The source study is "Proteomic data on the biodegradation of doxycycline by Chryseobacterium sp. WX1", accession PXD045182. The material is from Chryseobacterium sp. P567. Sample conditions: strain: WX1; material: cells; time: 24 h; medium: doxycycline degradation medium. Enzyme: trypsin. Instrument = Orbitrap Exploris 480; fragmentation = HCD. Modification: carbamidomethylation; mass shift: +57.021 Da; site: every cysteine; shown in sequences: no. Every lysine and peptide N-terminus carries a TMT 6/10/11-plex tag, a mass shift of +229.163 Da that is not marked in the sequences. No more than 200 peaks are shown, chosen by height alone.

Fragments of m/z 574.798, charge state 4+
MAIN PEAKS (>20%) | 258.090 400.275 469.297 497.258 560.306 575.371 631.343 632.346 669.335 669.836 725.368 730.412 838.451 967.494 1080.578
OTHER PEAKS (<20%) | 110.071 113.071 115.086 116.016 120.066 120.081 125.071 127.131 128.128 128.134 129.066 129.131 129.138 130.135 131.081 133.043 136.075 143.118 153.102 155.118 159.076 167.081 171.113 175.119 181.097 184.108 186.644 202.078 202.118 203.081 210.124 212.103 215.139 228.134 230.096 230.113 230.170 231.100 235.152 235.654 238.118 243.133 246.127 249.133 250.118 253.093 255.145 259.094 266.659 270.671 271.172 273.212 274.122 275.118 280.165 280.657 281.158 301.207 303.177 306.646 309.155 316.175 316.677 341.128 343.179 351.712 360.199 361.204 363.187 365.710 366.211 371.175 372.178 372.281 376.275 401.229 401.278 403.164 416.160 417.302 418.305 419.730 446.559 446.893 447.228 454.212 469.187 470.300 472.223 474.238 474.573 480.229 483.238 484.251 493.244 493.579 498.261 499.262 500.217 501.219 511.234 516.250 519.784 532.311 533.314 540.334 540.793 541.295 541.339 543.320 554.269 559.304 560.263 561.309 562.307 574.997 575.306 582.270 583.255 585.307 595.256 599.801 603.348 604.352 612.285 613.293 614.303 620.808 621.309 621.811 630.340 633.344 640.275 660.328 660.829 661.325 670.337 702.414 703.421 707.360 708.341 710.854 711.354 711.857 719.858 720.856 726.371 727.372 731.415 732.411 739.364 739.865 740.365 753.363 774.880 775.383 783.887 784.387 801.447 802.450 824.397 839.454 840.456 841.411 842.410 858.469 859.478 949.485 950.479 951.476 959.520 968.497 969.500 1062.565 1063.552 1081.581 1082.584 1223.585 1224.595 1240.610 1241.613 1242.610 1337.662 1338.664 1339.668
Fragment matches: 631.34 b4, 497.26 y4, 560.31 b3, 967.49 y8, 258.09 internal PC, 669.34 y11 2+, 400.28 b2, 632.35 b4 M+1, 725.37 y6, 1080.58 y9, 669.84 y11 2+ M+1, 838.45 y7, 730.41 b5, 612.29 y5, 133.04 immonium C(cam), 968.50 y8 M+1, 603.35 a4, 1240.61 y10, 230.10 internal PC-CO, 500.22 internal PCIE, 498.26 y4 M+1, 1081.58 y9 M+1, 561.31 b3 M+1, 360.20 y3, 371.18 internal PCI, 301.21 b1, 726.37 y6 M+1, 175.12 y1, 839.45 y7 M+1, 613.29 y5 M+1, 246.13 internal CI-CO, 670.34 y11 2+ M+2, 620.81 y10 2+, 1241.61 y10 M+1, 143.12 internal AV-CO, 731.42 b5 M+1, 1337.66 y11, 801.45 b6, 446.56 y11 3+, 532.31 a3, 739.36 y13-H2O 2+, 110.07 immonium H, 633.34 b4 M+2, 230.17 cleaved tag, 621.31 y10 2+ M+1, 446.89 y11 3+ M+1, 1338.66 y11 M+1, 949.49 y8-H2O, 129.13 tag reporter, 130.14 tag reporter, 858.47 b7, 710.85 y12-H2O 2+, 129.14 tag reporter, 171.11 internal AV, 403.16 internal CIE, 159.08 internal GT, 401.28 b2 M+1, 274.12 internal CI, 702.41 a5, 739.87 y13-H2O 2+ M+1, 604.35 a4 M+1, 540.79 y9 2+, 230.11 internal AGT, 128.13 tag reporter, 372.28 a2, 128.13 tag reporter, 131.08 internal GT-CO, 259.09 internal PC M+1, 127.13 tag reporter, 969.50 y8 M+2, 711.35 y12-H2O 2+ M+1, 1082.58 y9 M+2, 243.13 internal IE, 501.22 internal PCIE M+1, 249.13 y4 2+, 480.23 y4-NH3, 303.18 y2, 562.31 b3 M+2, 660.33 y11-H2O 2+, 273.21 a1, 1223.59 y10-NH3, 775.38 y14-H2O 2+ M+1, 129.07 internal AG, 595.26 y5-NH3, 774.88 y14-H2O 2+, 802.45 b6 M+1, 740.37 y13-H2O 2+ M+2, 472.22 internal TPCI, 1242.61 y10 M+2, 708.34 y6-NH3, 447.23 y11 3+ M+2, 1063.55 y9-NH3, 784.39 y14 2+ M+1, 419.73 y7 2+, 212.10 internal AGT-H2O, 719.86 y12 2+, 1339.67 y11 M+2, 361.20 y3 M+1, 1224.60 y10-NH3 M+1, 231.10 internal PC-CO M+1, 660.83 y11-H2O 2+ M+1, 215.14 internal IE-CO, 484.25 y8 2+, 228.13 internal VAG, 372.18 internal PCI M+1, 516.25 internal CIEI, 711.86 y12-H2O 2+ M+2, 959.52 b8, 363.19 y6 2+, 727.37 y6 M+2, 859.48 b7 M+1, 533.31 a3 M+1, 1062.57 y9-H2O, 621.81 y10 2+ M+2, 840.46 y7 M+2, 703.42 a5 M+1, 306.65 y5 2+, 783.89 y14 2+, 661.33 y11-H2O 2+ M+2, 541.30 y9 2+ M+1, 499.26 y4 M+2, 253.09 internal DH, 416.16 internal GTPC, 707.36 y6-H2O
Top hit: AVCAVAGTPCIEIIDHGQR, confident
Modifications: only the fixed ones
Molecular formula: C94[13C]4H163N28[15N]O30S2
Intensity explained: 76%
Bonds covered: 18 of 18
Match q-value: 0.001
Residues the ladder does not order: none